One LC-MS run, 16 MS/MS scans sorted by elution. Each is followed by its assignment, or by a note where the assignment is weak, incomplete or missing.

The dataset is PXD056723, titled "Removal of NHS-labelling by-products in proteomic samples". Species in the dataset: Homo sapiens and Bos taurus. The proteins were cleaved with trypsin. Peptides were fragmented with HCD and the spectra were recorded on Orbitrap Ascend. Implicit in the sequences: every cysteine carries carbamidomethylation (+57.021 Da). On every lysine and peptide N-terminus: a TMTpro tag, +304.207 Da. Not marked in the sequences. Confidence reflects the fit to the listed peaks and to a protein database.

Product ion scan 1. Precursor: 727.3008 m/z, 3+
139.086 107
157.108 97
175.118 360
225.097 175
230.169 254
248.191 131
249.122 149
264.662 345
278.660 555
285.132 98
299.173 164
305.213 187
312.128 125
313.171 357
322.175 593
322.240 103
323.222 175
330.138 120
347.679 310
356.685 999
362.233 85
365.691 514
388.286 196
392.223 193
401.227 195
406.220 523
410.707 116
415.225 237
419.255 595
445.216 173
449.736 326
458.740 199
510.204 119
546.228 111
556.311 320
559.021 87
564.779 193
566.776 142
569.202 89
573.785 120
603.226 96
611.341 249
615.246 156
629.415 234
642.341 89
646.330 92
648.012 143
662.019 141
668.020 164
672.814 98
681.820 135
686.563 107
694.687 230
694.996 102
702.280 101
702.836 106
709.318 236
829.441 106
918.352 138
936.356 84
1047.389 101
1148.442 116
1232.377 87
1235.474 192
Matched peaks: 330.138 (y3), 362.233 (b1), 419.255 (b2), 556.311 (b3), 278.660 (b3(2+)), 322.175 (b4(2+)), 365.691 (b5(2+)), 829.441 (b6), 415.225 (b6(2+)), 458.740 (b7(2+)), 573.785 (b9(2+)), 681.820 (b11(2+)), 312.128 (y3-H2O), 546.228 (y5-H3PO4), 936.356 (y9-H3PO4), 313.171 (b4-H2O(2+)), 356.685 (b5-H2O(2+)), 406.220 (b6-H2O(2+)), 449.736 (b7-H2O(2+)), 564.779 (b9-H2O(2+)), 672.814 (b11-H2O(2+)), 225.097 (internal-HS), 285.132 (internal-FH), 305.213 (tag ion)
Best candidate: GGHSSVSTESESSS(ph)FHSS (tentative); else GGHSSVSTESESS(ph)SFHSS (speculative); else GGHSSVSTESES(ph)SSFHSS (speculative); else GGHSSVSTESESSSFHS(ph)S (speculative)
The fragments leave the site open.
Precursor neutral mass: 2178.881 Da

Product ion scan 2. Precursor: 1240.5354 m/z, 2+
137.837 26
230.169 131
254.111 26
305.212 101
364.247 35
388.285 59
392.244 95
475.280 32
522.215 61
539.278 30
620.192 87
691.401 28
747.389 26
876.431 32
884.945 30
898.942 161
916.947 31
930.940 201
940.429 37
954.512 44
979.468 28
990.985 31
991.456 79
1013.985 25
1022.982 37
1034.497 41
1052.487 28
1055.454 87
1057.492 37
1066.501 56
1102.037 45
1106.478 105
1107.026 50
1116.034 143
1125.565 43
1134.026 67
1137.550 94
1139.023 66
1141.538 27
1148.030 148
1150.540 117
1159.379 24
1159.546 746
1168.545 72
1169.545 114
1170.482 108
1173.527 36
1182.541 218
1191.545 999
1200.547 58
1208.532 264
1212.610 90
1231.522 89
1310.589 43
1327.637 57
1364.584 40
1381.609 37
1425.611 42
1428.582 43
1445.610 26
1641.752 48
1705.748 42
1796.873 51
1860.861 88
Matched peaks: 620.192 (y5), 1052.487 (y6), 1310.589 (y9), 1425.611 (y10), 392.244 (b1), 539.278 (b2), 940.429 (b6), 1055.454 (b7), 1170.482 (b8), 1428.582 (b11), 1860.861 (b12), 930.940 (b12(2+)), 979.468 (b13(2+)), 1022.982 (b14(2+)), 1106.478 (b15(2+)), 522.215 (y5-H3PO4), 954.512 (y6-H3PO4), 1212.610 (y9-H3PO4), 1327.637 (y10-H3PO4), 475.280 (b2-CH4SO), 747.389 (b5-CH4SO), 876.431 (b6-CH4SO), 991.456 (b7-CH4SO), 1364.584 (b11-CH4SO), 1796.873 (b12-CH4SO), 1013.985 (b14-H2O(2+)), 1057.492 (b15-H3PO4(2+)), 1139.023 (b16-H3PO4(2+)), 364.247 (a1), 1191.545 (precursor-H3PO4(2+)), 1208.532 (precursor-CH4SO(2+)), 1231.522 (precursor-H2O(2+)), 691.401 (internal-SGNK), 305.212 (tag ion)
Best candidate: SM(ox)GSQEDDSGNKPSS(ph)YS (fair); else SM(ox)GSQEDDSGNKPS(ph)SYS (speculative)
The fragments leave the site open.
Precursor neutral mass: 2479.056 Da

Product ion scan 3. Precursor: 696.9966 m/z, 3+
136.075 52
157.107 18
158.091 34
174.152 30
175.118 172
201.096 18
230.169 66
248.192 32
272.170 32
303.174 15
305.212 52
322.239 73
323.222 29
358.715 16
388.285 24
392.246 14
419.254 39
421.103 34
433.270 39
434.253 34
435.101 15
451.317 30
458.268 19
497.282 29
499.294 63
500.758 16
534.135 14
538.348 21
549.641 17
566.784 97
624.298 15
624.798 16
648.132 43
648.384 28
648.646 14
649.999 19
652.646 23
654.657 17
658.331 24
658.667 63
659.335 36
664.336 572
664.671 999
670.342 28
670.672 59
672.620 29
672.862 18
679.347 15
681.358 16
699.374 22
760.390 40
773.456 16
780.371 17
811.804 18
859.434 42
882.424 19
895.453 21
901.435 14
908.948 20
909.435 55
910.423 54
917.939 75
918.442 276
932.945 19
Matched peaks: 175.118 (y1), 458.268 (y4), 760.390 (y8), 566.784 (y11(2+)), 624.298 (y12(2+)), 433.270 (b1), 157.107 (y1-H2O), 158.091 (y1-NH3), 859.434 (b5-H3PO4), 908.948 (b15-H3PO4(2+)), 664.336 (precursor-H3PO4(3+)), 305.212 (tag ion), 624.798 (y12(2+) 13C), 664.671 (precursor-H3PO4(3+) 13C)
Best candidate: QIS(ph)EDSERTGGSPSVR (good)
Modifications: phosphorylation on S3; Precursor error: -6.2 ppm; Explained intensity: 55%; Precursor neutral mass: 2087.968 Da

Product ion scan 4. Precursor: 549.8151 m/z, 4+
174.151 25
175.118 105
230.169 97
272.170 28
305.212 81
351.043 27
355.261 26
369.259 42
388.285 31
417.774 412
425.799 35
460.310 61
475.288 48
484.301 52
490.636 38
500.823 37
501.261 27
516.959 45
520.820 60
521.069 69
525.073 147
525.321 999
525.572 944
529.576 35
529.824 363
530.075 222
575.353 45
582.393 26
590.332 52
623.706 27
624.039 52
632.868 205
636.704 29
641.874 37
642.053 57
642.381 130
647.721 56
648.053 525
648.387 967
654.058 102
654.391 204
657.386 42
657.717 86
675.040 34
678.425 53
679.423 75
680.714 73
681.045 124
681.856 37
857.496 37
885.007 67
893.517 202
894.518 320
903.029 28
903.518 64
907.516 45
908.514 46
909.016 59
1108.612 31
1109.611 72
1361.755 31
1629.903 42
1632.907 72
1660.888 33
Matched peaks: 175.118 (y1), 417.774 (y4(2+)), 475.288 (y5(2+)), 590.332 (y7(2+)), 369.259 (b1(2+)), 425.799 (b2(2+)), 681.856 (b6(2+)), 1361.755 (y9-H3PO4), 460.310 (b3-H3PO4(2+)), 575.353 (b5-H3PO4(2+)), 632.868 (b6-H3PO4(2+)), 525.321 (precursor-H3PO4(4+)), 305.212 (tag ion), 525.572 (precursor-H3PO4(4+) 13C)
Best candidate: KIS(ph)TEDINKR (firm)
Modifications: phosphorylation on S3; Precursor error: -8.4 ppm; Explained intensity: 38%; Precursor neutral mass: 2195.231 Da

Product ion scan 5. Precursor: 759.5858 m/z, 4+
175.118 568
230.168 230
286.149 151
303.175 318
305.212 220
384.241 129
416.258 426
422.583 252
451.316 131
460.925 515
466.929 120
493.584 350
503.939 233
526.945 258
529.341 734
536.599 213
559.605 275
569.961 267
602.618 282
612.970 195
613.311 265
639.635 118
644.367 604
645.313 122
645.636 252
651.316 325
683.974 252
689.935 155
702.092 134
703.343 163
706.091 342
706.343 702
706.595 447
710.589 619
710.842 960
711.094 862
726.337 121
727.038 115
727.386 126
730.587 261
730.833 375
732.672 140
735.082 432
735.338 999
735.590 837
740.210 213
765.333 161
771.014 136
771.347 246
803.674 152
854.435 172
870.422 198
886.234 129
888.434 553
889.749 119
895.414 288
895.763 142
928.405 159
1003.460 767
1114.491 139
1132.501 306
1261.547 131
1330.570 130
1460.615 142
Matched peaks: 175.118 (y1), 303.175 (y2), 416.258 (y3), 529.341 (y4), 644.367 (y5), 888.434 (y7), 1003.460 (y8), 1132.501 (y9), 1261.547 (y10), 493.584 (b7(3+)), 536.599 (b8(3+)), 286.149 (y2-NH3), 870.422 (y7-H2O), 1114.491 (y9-H2O), 1330.570 (y11-H3PO4), 305.212 (tag ion)
Best candidate: RKTSS(ph)DDES(ph)EEDEDDLLQR (speculative); else RKTS(ph)SDDES(ph)EEDEDDLLQR (speculative); else RKTS(ph)S(ph)DDESEEDEDDLLQR (speculative); else RKT(ph)SSDDES(ph)EEDEDDLLQR (speculative)
The fragments leave the site open.
Source protein: U3 small nucleolar RNA-associated protein 18 homolog (UTP18, Q9Y5J1); Residues: 202-220; Organism: Homo sapiens; Precursor neutral mass: 3034.314 Da

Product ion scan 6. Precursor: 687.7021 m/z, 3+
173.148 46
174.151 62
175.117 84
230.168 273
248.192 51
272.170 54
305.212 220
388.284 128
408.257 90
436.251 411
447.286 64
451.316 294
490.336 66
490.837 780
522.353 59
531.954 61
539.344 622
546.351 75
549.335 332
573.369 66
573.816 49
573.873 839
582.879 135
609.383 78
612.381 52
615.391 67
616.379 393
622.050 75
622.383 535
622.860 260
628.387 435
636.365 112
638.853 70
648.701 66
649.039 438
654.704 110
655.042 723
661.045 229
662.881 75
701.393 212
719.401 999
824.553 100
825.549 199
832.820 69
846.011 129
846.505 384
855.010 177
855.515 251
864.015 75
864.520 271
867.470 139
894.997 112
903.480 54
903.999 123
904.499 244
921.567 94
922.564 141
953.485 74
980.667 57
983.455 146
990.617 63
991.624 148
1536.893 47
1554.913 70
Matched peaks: 451.316 (y1), 980.667 (y3), 490.837 (y3(2+)), 622.860 (y5(2+)), 436.251 (b1), 549.335 (b2), 636.365 (b3), 573.873 (y5-H3PO4(2+)), 719.401 (b4-H3PO4), 983.455 (b6-H3PO4), 408.257 (a1), 655.042 (precursor-H3PO4(3+)), 305.212 (tag ion)
Best candidate: MIST(ph)PS(ph)PKK (firm)
Modifications: phosphorylation on T4 and phosphorylation on S6; Precursor error: -5.8 ppm; Explained intensity: 41%; Precursor neutral mass: 2060.084 Da

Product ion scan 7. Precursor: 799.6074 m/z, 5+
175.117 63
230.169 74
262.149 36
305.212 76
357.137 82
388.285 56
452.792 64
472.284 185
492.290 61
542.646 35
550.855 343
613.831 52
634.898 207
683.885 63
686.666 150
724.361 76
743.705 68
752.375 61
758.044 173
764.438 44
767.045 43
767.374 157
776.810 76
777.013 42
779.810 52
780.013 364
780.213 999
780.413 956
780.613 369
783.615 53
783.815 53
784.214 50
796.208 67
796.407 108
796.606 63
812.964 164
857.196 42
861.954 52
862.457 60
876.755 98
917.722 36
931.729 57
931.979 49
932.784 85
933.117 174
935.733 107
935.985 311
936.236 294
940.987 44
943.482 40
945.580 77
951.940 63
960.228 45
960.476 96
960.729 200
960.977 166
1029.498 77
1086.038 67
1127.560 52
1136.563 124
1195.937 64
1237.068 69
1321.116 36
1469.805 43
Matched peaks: 175.117 (y1), 262.149 (y2), 472.284 (y4), 452.792 (y5(2+)), 550.855 (y7(2+)), 683.885 (y9(2+)), 861.954 (y13(2+)), 492.290 (b3(2+)), 613.831 (b5(2+)), 1029.498 (b12(2+)), 686.666 (b12(3+)), 1086.038 (b13(2+)), 724.361 (b13(3+)), 1136.563 (b14(2+)), 758.044 (b14(3+)), 876.755 (b18(3+)), 634.898 (y9-H3PO4(2+)), 764.438 (y12-H3PO4(2+)), 812.964 (y13-H3PO4(2+)), 1127.560 (b14-H2O(2+)), 780.013 (precursor-H3PO4(5+)), 796.208 (precursor-NH3(5+)), 357.137 (internal-PSGD), 305.212 (tag ion), 780.213 (precursor-H3PO4(5+) 13C), 780.413 (precursor-H3PO4(5+) 13C2), 780.613 (precursor-H3PO4(5+) 13C3), 796.407 (precursor-NH3(5+) 13C), 796.606 (precursor-NH3(5+) 13C2), 862.457 (y13(2+) 13C)
Best candidate: MKDNEEREQSSDLTPSGDVS(ph)PVKPLSR (good)
Modifications: phosphorylation on S20; Precursor error: -8.3 ppm; Explained intensity: 64%; Source protein: Microprocessor complex subunit DGCR8 (DGCR8, Q8WYQ5); Residues: 358-384; Organism: Homo sapiens; Precursor neutral mass: 3993.001 Da

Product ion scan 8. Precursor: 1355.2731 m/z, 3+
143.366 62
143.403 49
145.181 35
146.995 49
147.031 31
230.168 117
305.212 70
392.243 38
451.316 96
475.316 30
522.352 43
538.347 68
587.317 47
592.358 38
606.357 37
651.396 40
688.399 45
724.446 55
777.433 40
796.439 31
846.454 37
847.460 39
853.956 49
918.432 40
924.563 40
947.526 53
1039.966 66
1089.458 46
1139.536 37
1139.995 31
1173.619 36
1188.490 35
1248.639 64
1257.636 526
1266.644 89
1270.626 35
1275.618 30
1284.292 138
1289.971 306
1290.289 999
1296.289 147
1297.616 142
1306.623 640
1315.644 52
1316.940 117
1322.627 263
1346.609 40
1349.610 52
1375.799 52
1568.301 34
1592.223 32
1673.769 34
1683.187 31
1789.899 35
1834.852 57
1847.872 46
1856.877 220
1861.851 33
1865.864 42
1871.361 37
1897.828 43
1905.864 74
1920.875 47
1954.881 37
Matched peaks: 451.316 (y1), 522.352 (y2), 651.396 (y3), 1375.799 (y6), 688.399 (y6(2+)), 796.439 (y8(2+)), 853.956 (y9(2+)), 475.316 (b2), 606.357 (b3), 947.526 (b7), 1173.619 (b9), 587.317 (b9(2+)), 1139.536 (y14-H3PO4(2+)), 1834.852 (b15-H3PO4), 1039.966 (b17-H3PO4(2+)), 1322.627 (precursor-H3PO4(3+)), 1349.610 (precursor-NH3(3+)), 305.212 (tag ion)
Best candidate: GLMAGGRPEGQYS(ph)EDEDT(ph)DTDEYKEAK (good); else GLMAGGRPEGQYS(ph)EDEDTDT(ph)DEYKEAK (speculative)
The fragments leave the site open.
Modifications: phosphorylation on S13 and phosphorylation on T18; Precursor error: -7.1 ppm; Explained intensity: 18%; Precursor neutral mass: 4062.797 Da

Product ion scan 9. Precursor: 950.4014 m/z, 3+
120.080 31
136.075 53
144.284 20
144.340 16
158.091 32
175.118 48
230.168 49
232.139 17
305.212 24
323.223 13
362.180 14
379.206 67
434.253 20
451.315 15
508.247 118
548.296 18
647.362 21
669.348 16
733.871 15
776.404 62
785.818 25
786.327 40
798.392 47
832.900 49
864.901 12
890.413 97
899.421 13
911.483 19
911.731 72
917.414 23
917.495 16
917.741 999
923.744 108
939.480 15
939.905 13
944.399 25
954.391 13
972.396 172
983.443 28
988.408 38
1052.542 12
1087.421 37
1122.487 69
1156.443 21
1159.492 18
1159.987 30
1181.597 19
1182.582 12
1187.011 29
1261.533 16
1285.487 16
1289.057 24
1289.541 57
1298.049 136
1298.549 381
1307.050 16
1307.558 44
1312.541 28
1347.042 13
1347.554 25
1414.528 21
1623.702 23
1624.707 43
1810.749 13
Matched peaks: 175.118 (y1), 232.139 (y2), 379.206 (y3), 508.247 (y4), 786.327 (y6), 972.396 (y8), 1087.421 (y9), 434.253 (b1), 548.296 (b2), 647.362 (b3), 776.404 (b4), 1052.542 (b6), 1181.597 (b7), 669.348 (b8(2+)), 733.871 (b9(2+)), 798.392 (b10(2+)), 158.091 (y1-NH3), 362.180 (y3-NH3), 954.391 (y8-H2O), 1156.443 (y10-H3PO4), 1285.487 (y11-H3PO4), 1414.528 (y12-H3PO4), 785.818 (y13-H3PO4(2+)), 988.408 (y16-H3PO4(2+)), 1159.492 (y19-H3PO4(2+)), 832.900 (b11-H3PO4(2+)), 890.413 (b12-H3PO4(2+)), 983.443 (b14-H3PO4(2+)), 1122.487 (b16-H3PO4(2+)), 1187.011 (b17-H3PO4(2+)), 1289.057 (b19-H3PO4(2+)), 917.741 (precursor-H3PO4(3+)), 944.399 (precursor-H2O(3+)), 120.080 (imm F), 136.075 (imm Y), 305.212 (tag ion), 1159.987 (y19-H3PO4(2+) 13C)
Best candidate: ENVEYIEREES(ph)DGEYDEFGR (firm)
Modifications: phosphorylation on S11; Precursor error: -7.5 ppm; Explained intensity: 66%; Precursor neutral mass: 2848.182 Da

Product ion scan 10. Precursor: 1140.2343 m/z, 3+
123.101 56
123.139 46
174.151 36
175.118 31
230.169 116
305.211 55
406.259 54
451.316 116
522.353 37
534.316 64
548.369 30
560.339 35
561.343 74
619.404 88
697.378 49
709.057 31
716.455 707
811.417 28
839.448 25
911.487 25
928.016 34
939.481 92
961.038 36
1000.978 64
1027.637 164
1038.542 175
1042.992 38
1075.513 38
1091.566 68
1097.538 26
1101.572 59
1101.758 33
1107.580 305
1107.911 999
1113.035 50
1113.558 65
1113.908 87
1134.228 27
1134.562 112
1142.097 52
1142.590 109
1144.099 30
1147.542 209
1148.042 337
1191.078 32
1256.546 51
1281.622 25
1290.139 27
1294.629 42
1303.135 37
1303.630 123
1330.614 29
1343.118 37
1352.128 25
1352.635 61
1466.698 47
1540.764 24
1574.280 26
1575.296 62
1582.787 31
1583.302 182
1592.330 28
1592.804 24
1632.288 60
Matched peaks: 451.316 (y1), 522.353 (y2), 619.404 (y3), 716.455 (y4), 1027.637 (y7), 1191.078 (y18(2+)), 406.259 (b1), 534.316 (b2), 697.378 (b3), 811.417 (b4), 939.481 (b5), 1038.542 (b6), 1466.698 (b10), 1113.035 (b16(2+)), 1352.128 (b20(2+)), 928.016 (y14-H3PO4(2+)), 1142.097 (y18-H3PO4(2+)), 1147.542 (b17-H3PO4(2+)), 1303.135 (b20-H3PO4(2+)), 1343.118 (b20-H2O(2+)), 911.487 (a5), 1107.580 (precursor-H3PO4(3+)), 1134.228 (precursor-H2O(3+)), 1134.562 (precursor-NH3(3+)), 305.211 (tag ion), 1107.911 (precursor-H3PO4(3+) 13C), 1142.590 (y18-H3PO4(2+) 13C), 1148.042 (b17-H3PO4(2+) 13C), 1352.635 (b20(2+) 13C)
Best candidate: TQYNQVPSEDFERTPQS(ph)PTLPPAK (good)
Modifications: phosphorylation on S17; Precursor error: -8.5 ppm; Explained intensity: 70%; Source protein: Coxsackievirus and adenovirus receptor (CXADR, P78310); Residues: 316-339; Organism: Homo sapiens; Precursor neutral mass: 3417.681 Da

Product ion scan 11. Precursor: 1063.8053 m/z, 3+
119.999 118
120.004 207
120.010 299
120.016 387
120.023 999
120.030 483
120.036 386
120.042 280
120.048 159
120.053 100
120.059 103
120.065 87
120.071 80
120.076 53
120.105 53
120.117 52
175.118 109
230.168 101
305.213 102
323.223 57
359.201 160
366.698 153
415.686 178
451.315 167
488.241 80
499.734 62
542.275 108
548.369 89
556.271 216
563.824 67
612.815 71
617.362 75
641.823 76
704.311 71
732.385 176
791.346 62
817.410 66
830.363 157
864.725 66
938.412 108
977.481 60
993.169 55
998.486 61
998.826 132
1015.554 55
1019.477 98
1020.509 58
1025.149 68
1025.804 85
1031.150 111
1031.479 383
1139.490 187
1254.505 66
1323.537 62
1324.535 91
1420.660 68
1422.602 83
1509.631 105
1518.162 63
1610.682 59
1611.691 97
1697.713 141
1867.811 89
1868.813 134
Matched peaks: 175.118 (y1), 359.201 (y3), 488.241 (y4), 704.311 (y6), 791.346 (y7), 938.412 (y8), 1139.490 (y10), 1254.505 (y11), 830.363 (b4), 415.686 (b4(2+)), 499.734 (b6(2+)), 556.271 (b7(2+)), 612.815 (b8(2+)), 1323.537 (y12-H3PO4), 1422.602 (y13-H3PO4), 1509.631 (y14-H3PO4), 1610.682 (y15-H3PO4), 1697.713 (y16-H3PO4), 1867.811 (y18-H3PO4), 617.362 (b3-H3PO4), 732.385 (b4-H3PO4), 366.698 (b4-H3PO4(2+)), 563.824 (b8-H3PO4(2+)), 1031.150 (precursor-H3PO4(3+)), 305.213 (tag ion), 1031.479 (precursor-H3PO4(3+) 13C), 1324.535 (y12-H3PO4 13C), 1611.691 (y15-H3PO4 13C), 1868.813 (y18-H3PO4 13C)
Best candidate: RS(ph)SDPALIGLSTSVS(ph)DSNFSSEEPSR (tentative); else RSS(ph)DPALIGLSTSVS(ph)DSNFSSEEPSR (tentative)
The fragments leave the site open.
Source protein: Partitioning defective 3 homolog (PARD3, Q8TEW0); Residues: 142-167; Organism: Homo sapiens; Precursor neutral mass: 3188.394 Da

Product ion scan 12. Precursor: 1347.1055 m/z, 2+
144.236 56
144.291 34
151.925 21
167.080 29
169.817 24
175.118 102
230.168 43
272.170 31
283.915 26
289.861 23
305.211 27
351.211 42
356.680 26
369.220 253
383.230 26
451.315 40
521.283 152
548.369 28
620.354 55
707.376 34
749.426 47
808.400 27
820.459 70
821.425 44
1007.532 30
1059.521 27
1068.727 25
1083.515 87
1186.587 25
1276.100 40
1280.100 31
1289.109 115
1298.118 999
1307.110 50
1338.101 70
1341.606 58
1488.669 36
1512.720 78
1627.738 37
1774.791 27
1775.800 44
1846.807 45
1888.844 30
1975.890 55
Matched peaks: 175.118 (y1), 272.170 (y2), 369.220 (y3), 521.283 (b2), 620.354 (b3), 707.376 (b4), 821.425 (b5), 1083.515 (b7), 1341.606 (b9), 1488.669 (b10), 1775.800 (b13), 1846.807 (b14), 351.211 (y3-H2O), 749.426 (y7-H3PO4), 820.459 (y8-H3PO4), 1512.720 (y14-H3PO4), 1627.738 (y15-H3PO4), 1774.791 (y16-H3PO4), 1888.844 (y17-H3PO4), 1975.890 (y18-H3PO4), 1298.118 (precursor-H3PO4(2+)), 1338.101 (precursor-H2O(2+)), 305.211 (tag ion)
Best candidate: TDVSNFDEEFTGEAPTLS(ph)PPR (good); else TDVSNFDEEFTGEAPT(ph)LSPPR (speculative)
The fragments leave the site open.
Modifications: phosphorylation on S18; Precursor error: -9.9 ppm; Explained intensity: 77%; Precursor neutral mass: 2692.196 Da

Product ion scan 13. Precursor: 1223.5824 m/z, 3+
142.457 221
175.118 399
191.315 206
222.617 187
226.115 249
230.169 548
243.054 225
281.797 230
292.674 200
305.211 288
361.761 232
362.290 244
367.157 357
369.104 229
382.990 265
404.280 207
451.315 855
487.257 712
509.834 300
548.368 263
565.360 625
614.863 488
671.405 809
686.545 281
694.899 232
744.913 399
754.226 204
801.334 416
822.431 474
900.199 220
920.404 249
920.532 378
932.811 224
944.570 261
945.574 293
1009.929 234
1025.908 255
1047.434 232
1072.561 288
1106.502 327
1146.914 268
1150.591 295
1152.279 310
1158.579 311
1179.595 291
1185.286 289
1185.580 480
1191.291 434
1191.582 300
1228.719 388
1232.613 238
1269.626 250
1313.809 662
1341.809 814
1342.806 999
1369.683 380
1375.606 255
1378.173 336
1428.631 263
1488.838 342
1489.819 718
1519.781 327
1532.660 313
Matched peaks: 451.315 (y1), 565.360 (y2), 920.532 (y5), 1488.838 (y10), 744.913 (y10(2+)), 404.280 (b1), 822.431 (b5), 1532.660 (b11), 305.211 (tag ion)
Best candidate: VEMGTS(ph)SQNDVDM(ox)SWIPQETLNQINK (tentative); else VEMGTSS(ph)QNDVDM(ox)SWIPQETLNQINK (speculative); else VEMGTSSQNDVDM(ox)S(ph)WIPQETLNQINK (speculative)
The fragments leave the site open.
Precursor neutral mass: 3667.725 Da

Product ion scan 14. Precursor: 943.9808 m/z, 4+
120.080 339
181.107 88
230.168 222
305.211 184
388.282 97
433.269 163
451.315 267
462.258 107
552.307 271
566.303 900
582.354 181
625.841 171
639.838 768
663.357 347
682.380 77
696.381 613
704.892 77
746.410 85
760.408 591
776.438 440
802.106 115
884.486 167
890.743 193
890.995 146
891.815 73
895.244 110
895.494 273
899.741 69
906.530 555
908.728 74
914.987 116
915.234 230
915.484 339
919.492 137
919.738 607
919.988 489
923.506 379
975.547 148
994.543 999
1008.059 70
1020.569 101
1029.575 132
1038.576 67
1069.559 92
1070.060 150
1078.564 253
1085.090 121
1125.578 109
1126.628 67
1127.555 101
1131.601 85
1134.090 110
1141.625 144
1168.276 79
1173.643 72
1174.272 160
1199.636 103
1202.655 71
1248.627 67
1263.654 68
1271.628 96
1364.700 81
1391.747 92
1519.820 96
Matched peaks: 451.315 (y1), 582.354 (y2), 906.530 (y5), 1271.628 (y8), 1127.555 (y14(2+)), 433.269 (b1), 663.357 (b3), 776.438 (b4), 923.506 (b5), 994.543 (b6), 1131.601 (b7), 566.303 (b7(2+)), 639.838 (b8(2+)), 1391.747 (b9), 696.381 (b9(2+)), 1519.820 (b10), 760.408 (b10(2+)), 975.547 (y6-H3PO4), 1173.643 (y8-H3PO4), 1078.564 (y14-H3PO4(2+)), 1202.655 (b16-H3PO4(2+)), 919.492 (precursor-H3PO4(4+)), 120.080 (imm F), 305.211 (tag ion)
Best candidate: QTELFAHFIQPSAQKS(ph)PTS(ph)PLNMK (fair); else QTELFAHFIQPS(ph)AQKSPTS(ph)PLNMK (speculative)
The fragments leave the site open.
Precursor neutral mass: 3771.894 Da

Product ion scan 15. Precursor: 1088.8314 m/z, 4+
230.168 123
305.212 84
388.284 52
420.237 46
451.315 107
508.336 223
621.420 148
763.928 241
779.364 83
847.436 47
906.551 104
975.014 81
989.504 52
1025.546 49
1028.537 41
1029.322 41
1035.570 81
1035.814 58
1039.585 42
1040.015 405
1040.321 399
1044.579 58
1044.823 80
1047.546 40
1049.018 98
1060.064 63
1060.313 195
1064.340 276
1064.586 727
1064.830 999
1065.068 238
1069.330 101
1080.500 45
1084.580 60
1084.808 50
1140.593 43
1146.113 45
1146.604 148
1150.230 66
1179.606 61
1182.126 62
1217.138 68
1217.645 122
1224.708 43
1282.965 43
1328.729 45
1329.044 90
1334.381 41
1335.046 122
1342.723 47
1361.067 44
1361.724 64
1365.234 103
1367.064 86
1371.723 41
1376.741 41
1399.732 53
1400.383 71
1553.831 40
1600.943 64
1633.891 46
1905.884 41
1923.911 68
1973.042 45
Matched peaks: 451.315 (y1), 763.928 (y9(2+)), 847.436 (y10(2+)), 1633.891 (y22(2+)), 420.237 (b1), 779.364 (b4), 989.504 (b6), 975.014 (b12(2+)), 1146.113 (b15(2+)), 1217.138 (b17(2+)), 1973.042 (y13-H2O), 1064.340 (precursor-H3PO4(4+)), 1084.580 (precursor-NH3(4+)), 305.212 (tag ion), 1064.586 (precursor-H3PO4(4+) 13C), 1064.830 (precursor-H3PO4(4+) 13C2), 1217.645 (b17(2+) 13C)
Best candidate: DTEEPLPVKESDQTLAALLS(ph)PKESSGGEK (good)
Modifications: phosphorylation on S20; Precursor error: -5.3 ppm; Explained intensity: 42%; Source protein: Protein SON (SON, P18583); Residues: 1678-1706; Organism: Homo sapiens; Precursor neutral mass: 4351.296 Da

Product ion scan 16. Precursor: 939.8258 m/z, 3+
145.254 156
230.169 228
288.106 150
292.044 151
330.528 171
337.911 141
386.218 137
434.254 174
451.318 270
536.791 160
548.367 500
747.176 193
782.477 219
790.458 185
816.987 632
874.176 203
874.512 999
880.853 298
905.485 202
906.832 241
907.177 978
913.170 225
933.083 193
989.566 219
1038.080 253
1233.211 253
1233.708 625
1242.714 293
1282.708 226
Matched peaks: 451.318 (y1), 548.367 (y2), 434.254 (b1), 790.458 (b5), 905.485 (b6), 782.477 (b9(2+)), 989.566 (y7-H3PO4), 816.987 (b10-H3PO4(2+)), 907.177 (precursor-H3PO4(3+))
Best candidate: EGSVLDILKS(ph)PGFAS(ph)PK (good)
Modifications: phosphorylation on S10 and phosphorylation on S15; Precursor error: -13.9 ppm; Explained intensity: 39%; Source protein: Nuclear pore complex protein Nup153 (NUP153, P49790); Residues: 605-621; Organism: Homo sapiens; Precursor neutral mass: 2816.456 Da